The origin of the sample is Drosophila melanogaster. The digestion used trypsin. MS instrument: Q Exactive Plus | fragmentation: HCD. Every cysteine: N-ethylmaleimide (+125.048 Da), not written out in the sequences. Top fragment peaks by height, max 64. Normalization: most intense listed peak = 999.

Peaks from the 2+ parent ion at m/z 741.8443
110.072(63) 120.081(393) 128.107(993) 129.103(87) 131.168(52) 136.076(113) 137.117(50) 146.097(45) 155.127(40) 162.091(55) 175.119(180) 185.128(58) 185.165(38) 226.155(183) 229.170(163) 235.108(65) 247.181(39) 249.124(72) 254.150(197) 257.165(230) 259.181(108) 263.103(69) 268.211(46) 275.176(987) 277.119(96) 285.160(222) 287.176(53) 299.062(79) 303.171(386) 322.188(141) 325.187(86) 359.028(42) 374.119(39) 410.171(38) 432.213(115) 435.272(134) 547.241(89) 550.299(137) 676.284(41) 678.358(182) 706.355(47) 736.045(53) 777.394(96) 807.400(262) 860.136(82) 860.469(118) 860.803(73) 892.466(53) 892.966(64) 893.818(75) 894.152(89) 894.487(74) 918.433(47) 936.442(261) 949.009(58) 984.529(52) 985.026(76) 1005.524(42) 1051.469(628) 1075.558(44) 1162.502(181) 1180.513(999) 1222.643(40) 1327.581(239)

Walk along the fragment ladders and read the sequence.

Neutral precursor mass: 1481.674 Da, from m/z 741.8443 at charge 2+.

Stepping through the y ions from the C-terminus, beginning from water plus a proton (19.018):
y1 175.119: +156.101 = R
y2 322.188: +147.069 = F
y3 435.272: +113.084 = L/I
y4 550.299: +115.027 = D
y5 678.358: +128.059 = Q
y6 807.400: +129.042 = E
y7 936.442: +129.042 = E
y8 1051.469: +115.027 = D
y9 1180.513: +129.044 = E
y10 1327.581: +147.068 = F
MH+ exceeds the last y ion by 155.10, corresponding to L/I with the terminal +42.01

b ions in order from the N-terminus, measured from a proton (1.007):
b? 303.171: +302.164 = unidentified residues
b? 432.213: +129.042 = E
b? 547.241: +115.028 = D
b? 676.284: +129.043 = E

The matching sequence is (+42.01)-LFEDEEQDLFR, which has a calculated mass of 1481.667 Da. These steps cannot tell L from I.

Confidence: 85%
Assigned peaks: 175.119 [y1], 322.188 [y2], 435.272 [y3], 550.299 [y4], 678.358 [y5], 807.400 [y6], 936.442 [y7], 1051.469 [y8], 1180.513 [y9], 1327.581 [y10], 303.171 [b2], 432.213 [b3], 547.241 [b4], 676.284 [b5], 918.433 [y7-H2O], 1162.502 [y9-H2O], 285.160 [b2-H2O], 128.107 [a1], 275.176 [a2], 249.124 [internal FE-CO], 277.119 [internal FE], 374.119 [internal EDE], 120.081 [imm F]